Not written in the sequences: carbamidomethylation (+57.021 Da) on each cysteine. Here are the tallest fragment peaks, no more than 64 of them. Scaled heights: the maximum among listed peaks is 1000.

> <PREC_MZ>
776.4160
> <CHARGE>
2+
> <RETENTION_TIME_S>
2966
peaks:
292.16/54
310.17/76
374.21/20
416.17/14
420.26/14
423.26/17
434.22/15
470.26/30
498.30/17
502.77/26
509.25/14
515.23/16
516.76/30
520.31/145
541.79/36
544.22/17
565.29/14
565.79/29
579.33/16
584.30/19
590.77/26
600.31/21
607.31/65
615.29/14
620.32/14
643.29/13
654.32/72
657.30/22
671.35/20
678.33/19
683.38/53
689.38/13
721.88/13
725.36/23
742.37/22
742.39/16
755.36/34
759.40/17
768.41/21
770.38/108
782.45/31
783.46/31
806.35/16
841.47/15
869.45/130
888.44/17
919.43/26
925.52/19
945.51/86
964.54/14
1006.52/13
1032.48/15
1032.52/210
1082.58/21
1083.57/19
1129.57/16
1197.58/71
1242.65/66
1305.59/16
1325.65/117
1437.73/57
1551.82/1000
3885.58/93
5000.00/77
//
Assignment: LLENHYVYPLYK
Confidence in the match: 99%
PTMs: none | Chemical formula: C76H110N16O19 | Monoisotopic mass: 1550.8133 Da | Explained intensity: 71% | From protein: Flavin-containing monooxygenase (XAT740_LOCUS39917, A0A815TNY5) | Location: 312-323 | Observed mass: 1550.817 Da | Order not fixed by the main ion series: E3-N4, Y11-K12
Peaks accounted for: 310.17 [y2], 374.21 [int YPL], 423.26 [y3], 470.26 [b4], 516.76 [b8++], 520.31 [y4], 541.79 [y8++], 544.22 [int ENHY], 565.29 [b9++], 579.33 [a5], 607.31 [b5], 654.32 [y10-H2O++], 683.38 [y5], 742.39 [a6], 770.38 [b6], 782.45 [y6], 783.46 [y6 M+1], 869.45 [b7], 945.51 [y7], 1032.52 [b8], 1082.58 [y8], 1129.57 [b9], 1242.65 [b10], 1325.65 [y10], 1551.82 [precursor]

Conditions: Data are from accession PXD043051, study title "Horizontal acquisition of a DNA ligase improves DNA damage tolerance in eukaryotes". The material is from Adineta vaga. The sample: material: whole animal soluble protein extract. Digestion of the proteins employed trypsin. Instrument | timsTOF Pro.